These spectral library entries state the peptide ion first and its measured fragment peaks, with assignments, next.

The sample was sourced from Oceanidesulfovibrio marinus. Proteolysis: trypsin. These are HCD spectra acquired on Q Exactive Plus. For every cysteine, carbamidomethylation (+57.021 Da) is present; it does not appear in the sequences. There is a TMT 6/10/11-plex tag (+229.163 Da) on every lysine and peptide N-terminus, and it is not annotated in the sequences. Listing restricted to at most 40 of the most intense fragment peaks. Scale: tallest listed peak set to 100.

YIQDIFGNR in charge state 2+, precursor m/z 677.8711
> 101.071 [11] "imm(Q)"
> 120.081 [36] "imm(F)"
> 136.076 [76] "imm(Y)"
> 175.119 [34] "y1"
> 223.108 [9]
> 226.082 [19]
> 230.170 [74] "intact tag"
> 244.093 [22]
> 248.181 [10]
> 301.207 [10]
> 343.254 [14]
> 359.211 [15]
> 376.275 [80]
> 393.233 [19] "b1"
> 433.297 [100]
> 442.277 [16]
> 443.280 [18]
> 466.755 [19]
> 471.312 [12]
> 506.316 [9] "b2"
> 507.954 [22]
> 508.288 [19]
> 564.337 [86]
> 606.334 [37] "y5"
> 634.375 [33] "b3"
> 646.373 [41]
> 669.359 [12] "p-NH3 2+"
> 735.423 [18]
> 749.402 [40] "b4"
> 761.427 [43]
> 799.418 [14]
> 834.962 [20]
> 862.486 [12] "b5"
> 863.485 [23]
> 932.503 [19]
> 933.488 [10]
> 950.515 [22]
> 962.505 [10] "y8"
> 1196.593 [11]
> 1197.612 [12]
Match confidence: firm, 99%

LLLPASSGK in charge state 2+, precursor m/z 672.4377
> 120.081 [15]
> 136.076 [21]
> 175.119 [13]
> 230.113 [6]
> 230.170 [63] "intact tag"
> 244.092 [6]
> 248.180 [11]
> 301.206 [5]
> 315.259 [16] "a1"
> 343.254 [50] "b1"
> 376.275 [24] "y1"
> 428.342 [5] "a2"
> 430.285 [5]
> 431.288 [5]
> 433.297 [11] "y2"
> 442.323 [4]
> 447.311 [5]
> 456.337 [70] "b2"
> 520.328 [6] "y3"
> 531.352 [10]
> 541.337 [8]
> 541.427 [7] "a3"
> 558.344 [21]
> 559.347 [75]
> 569.422 [79] "b3"
> 595.392 [14]
> 607.361 [9] "y4"
> 639.394 [6]
> 639.893 [55]
> 644.437 [27]
> 678.397 [5] "y5"
> 683.391 [8]
> 775.450 [100] "y6"
> 825.337 [8]
> 888.534 [20] "y7"
> 1001.618 [15] "y8"
> 1185.749 [6]
> 1187.742 [5]
> 1188.754 [9]
> 1189.749 [13]
Match confidence: firm, 99%

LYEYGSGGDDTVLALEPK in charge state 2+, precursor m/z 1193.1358
> 132.567 [3]
> 132.573 [2]
> 132.622 [4]
> 132.629 [2]
> 132.678 [2]
> 230.170 [17] "intact tag"
> 315.259 [4] "a1"
> 343.254 [12] "b1"
> 376.275 [7] "y1"
> 472.324 [2]
> 473.328 [100] "y2"
> 506.317 [8] "b2"
> 584.360 [6] "y3-H2O"
> 602.371 [15] "y3"
> 607.366 [2] "a3"
> 635.360 [14] "b3"
> 685.309 [2]
> 694.315 [3]
> 715.455 [9] "y4"
> 734.843 [4]
> 786.492 [10] "y5"
> 798.423 [8] "b4"
> 855.444 [4] "b5"
> 899.577 [6] "y6"
> 942.479 [3] "b6"
> 999.500 [2] "b7"
> 1099.693 [5] "y8"
> 1171.541 [6] "b9"
> 1184.127 [6] "p-H2O 2+"
> 1214.718 [4] "y9"
> 1286.574 [7] "b10"
> 1387.613 [3] "b11"
> 1486.691 [5] "b12"
> 1587.848 [3] "y14"
> 1599.774 [5] "b13"
> 1670.809 [5] "b14"
> 1750.907 [2] "y15"
> 1783.893 [5] "b15"
> 1912.938 [12] "b16"
> 2228.143 [2]
Match confidence: firm, 99%

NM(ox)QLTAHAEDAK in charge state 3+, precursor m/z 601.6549
> 110.071 [100] "imm(H)"
> 112.087 [11]
> 120.081 [16]
> 158.092 [10]
> 175.119 [56]
> 209.103 [14]
> 220.761 [13]
> 230.170 [22] "intact tag"
> 248.181 [13]
> 342.670 [9]
> 351.675 [13]
> 376.275 [22] "y1"
> 397.182 [22]
> 403.222 [15]
> 408.217 [17]
> 447.312 [35] "y2"
> 450.243 [42] "y6 2+"
> 481.273 [14]
> 489.270 [15]
> 507.274 [17]
> 521.271 [20] "b7 2+"
> 524.791 [10]
> 556.789 [13] "b8 2+"
> 562.339 [27] "y3"
> 568.316 [16]
> 569.330 [33]
> 579.299 [12]
> 579.990 [18]
> 580.321 [99] "p-CH4SO 3+"
> 592.306 [10]
> 691.382 [41] "y4"
> 751.371 [9]
> 752.375 [12]
> 762.419 [54] "y5"
> 804.435 [14]
> 805.437 [30]
> 840.476 [17] "b6-CH4SO"
> 899.457 [13]
> 904.476 [27] "b6"
> 1027.503 [12]
Match confidence: firm, 99%

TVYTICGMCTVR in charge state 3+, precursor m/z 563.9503
> 104.053 [10] "imm(M)"
> 110.071 [38]
> 120.081 [22]
> 133.043 [57] "imm(C(cam))"
> 136.076 [56] "imm(Y)"
> 158.092 [10] "y1-NH3"
> 175.119 [71] "y1"
> 218.059 [13] "int CG"
> 230.170 [39] "intact tag"
> 331.217 [14] "b1"
> 338.696 [10]
> 349.099 [12] "int CGM"
> 375.234 [15] "y3"
> 376.275 [37]
> 381.241 [14]
> 430.286 [45] "b2"
> 442.182 [11] "y7 2+"
> 442.742 [25]
> 447.312 [9]
> 490.277 [14]
> 532.347 [10]
> 535.265 [37] "y4"
> 542.348 [34]
> 575.371 [9]
> 593.349 [62] "b3"
> 616.350 [11]
> 639.300 [15]
> 650.365 [13]
> 666.306 [16] "y5"
> 676.386 [58] "b4-H2O"
> 694.397 [100] "b4"
> 723.327 [67] "y6"
> 747.419 [21]
> 751.367 [11]
> 763.415 [11]
> 789.472 [9] "b5-H2O"
> 807.480 [16] "b5"
> 883.357 [79] "y7"
> 954.468 [17]
> 956.468 [13]
Match confidence: firm, 99%